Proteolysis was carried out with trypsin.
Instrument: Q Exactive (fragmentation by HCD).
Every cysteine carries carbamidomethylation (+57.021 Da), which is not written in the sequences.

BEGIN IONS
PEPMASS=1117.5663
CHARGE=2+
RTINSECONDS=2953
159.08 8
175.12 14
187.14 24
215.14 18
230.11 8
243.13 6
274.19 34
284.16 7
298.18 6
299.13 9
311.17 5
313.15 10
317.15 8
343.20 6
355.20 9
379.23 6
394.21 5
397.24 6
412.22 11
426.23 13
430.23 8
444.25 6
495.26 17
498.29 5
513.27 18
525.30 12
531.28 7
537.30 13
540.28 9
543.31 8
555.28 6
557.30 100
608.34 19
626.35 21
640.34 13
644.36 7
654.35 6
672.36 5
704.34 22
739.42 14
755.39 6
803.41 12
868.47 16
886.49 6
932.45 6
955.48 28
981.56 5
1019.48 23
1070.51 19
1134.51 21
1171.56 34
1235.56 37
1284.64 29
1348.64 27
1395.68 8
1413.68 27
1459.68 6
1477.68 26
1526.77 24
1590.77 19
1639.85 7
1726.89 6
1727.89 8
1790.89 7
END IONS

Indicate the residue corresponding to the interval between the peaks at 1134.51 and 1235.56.
Observed difference: 101.05. Matching residue: threonine (T). Residue mass: 101.05.

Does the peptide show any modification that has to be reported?
Yes - oxidation on M16.

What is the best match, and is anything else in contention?
TITGASLLELTDSEVM[+15.9949]PGEVR
Estimated confidence: 99%

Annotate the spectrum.
int. TG	159.08
y_1	175.12
a_2	187.14
b_2	215.14
int. TGA	230.11
int. LE	243.13
y_2	274.19
b_3-H2O	298.18
int. TGAS	317.15
int. ITGA	343.20
b_4-H2O	355.20
b_5-H2O	426.23
b_5	444.25
b_6-H2O	513.27
b_6	531.28
y_5-NH3	540.28
y_5	557.30
b_7-H2O	626.35
y_6-CH4SO	640.34
b_7	644.36
y_6	704.34
y_7	803.41
b_9-H2O	868.47
b_9	886.49
y_8	932.45
y_9-CH4SO	955.48
b_10-H2O	981.56
y_9	1019.48
y_10-CH4SO	1070.51
y_10	1134.51
y_11-CH4SO	1171.56
y_11	1235.56
y_12-CH4SO	1284.64
y_12	1348.64
y_13-CH4SO	1413.68
y_13-H2O	1459.68
y_13	1477.68
y_14-CH4SO	1526.77
y_14	1590.77
y_15-CH4SO	1639.85
y_16-CH4SO	1726.89
y_16-CH4SO 13C	1727.89
y_16	1790.89

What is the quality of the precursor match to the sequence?
From the calculated m/z, 1117.5647, an error of +1.5 ppm follows.

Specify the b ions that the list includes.
b2, b5, b6, b7 and b9.

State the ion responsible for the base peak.
The peak at m/z 557.30 belongs to y_5, i.e. the last 5 residues (PGEVR), charge 1+.